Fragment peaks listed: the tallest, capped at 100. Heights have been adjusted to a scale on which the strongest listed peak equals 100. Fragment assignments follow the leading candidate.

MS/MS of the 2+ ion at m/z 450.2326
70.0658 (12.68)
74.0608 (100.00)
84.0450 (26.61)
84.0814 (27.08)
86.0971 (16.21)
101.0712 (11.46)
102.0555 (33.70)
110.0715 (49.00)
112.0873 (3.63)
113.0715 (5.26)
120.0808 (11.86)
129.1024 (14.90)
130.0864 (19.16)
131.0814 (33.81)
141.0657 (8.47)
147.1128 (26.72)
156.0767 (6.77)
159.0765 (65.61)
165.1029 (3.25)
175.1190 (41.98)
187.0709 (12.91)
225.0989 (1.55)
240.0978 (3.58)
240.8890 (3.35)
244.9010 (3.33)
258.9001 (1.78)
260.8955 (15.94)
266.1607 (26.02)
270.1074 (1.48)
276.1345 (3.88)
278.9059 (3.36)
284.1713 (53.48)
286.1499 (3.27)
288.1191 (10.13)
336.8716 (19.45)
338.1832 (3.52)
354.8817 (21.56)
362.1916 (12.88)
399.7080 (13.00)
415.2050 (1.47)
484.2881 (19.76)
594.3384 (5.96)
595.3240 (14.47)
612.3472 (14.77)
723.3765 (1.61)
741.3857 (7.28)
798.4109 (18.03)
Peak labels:
147.1128	y1
284.1713	y2
484.2881	y4
612.3472	y5
741.3857	y6
798.4109	y7
399.7080	y7²⁺
159.0765	b2
288.1191	b3
129.1024	y1-H2O
130.0864	y1-NH3
266.1607	y2-H2O
594.3384	y5-H2O
595.3240	y5-NH3
723.3765	y6-H2O
362.1916	y6-H2O²⁺
141.0657	b2-H2O
270.1074	b3-H2O
74.0608	a1
131.0814	a2
187.0709	internal-GE
338.1832	internal-SIH
84.0450	imm E-H2O
84.0814	imm K-NH3
86.0971	imm L/I
101.0712	imm Q
102.0555	imm E
110.0715	imm H
ID: TGEQSIHK [0.99]
Modified residues: none | Precursor error: -0.2 ppm | Explained intensity: 79% | Bond coverage: 6 of 7 | Residues the ladder does not order: S5-I6

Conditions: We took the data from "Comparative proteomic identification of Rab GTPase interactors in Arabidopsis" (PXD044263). The sample originates from Arabidopsis thaliana. The study sought candidate interactors of post-Golgi Rab GTPases in Arabidopsis roots. GFP-tagged RAB-A5c, RAB-A2a and RAB-G3f were pulled down with anti-GFP beads from crosslinked microsomes, with untagged wild-type Col-0 plants as control, about three replicates per line. Interactor lists were ranked by comparing the proteomes. Recorded for this sample: strain: Col-0; material: roots; treatment: naphthyl acetic acid; dose: 5 µM; time: 3 days after treatment (17 days growth); medium: 0.3x Murashige and Skoog, 1% sucrose, liquid; extract: anti-GFP co-immunoprecipitation of crosslinked microsomes. Enzymatic digestion was performed using trypsin. MS used: Q Exactive.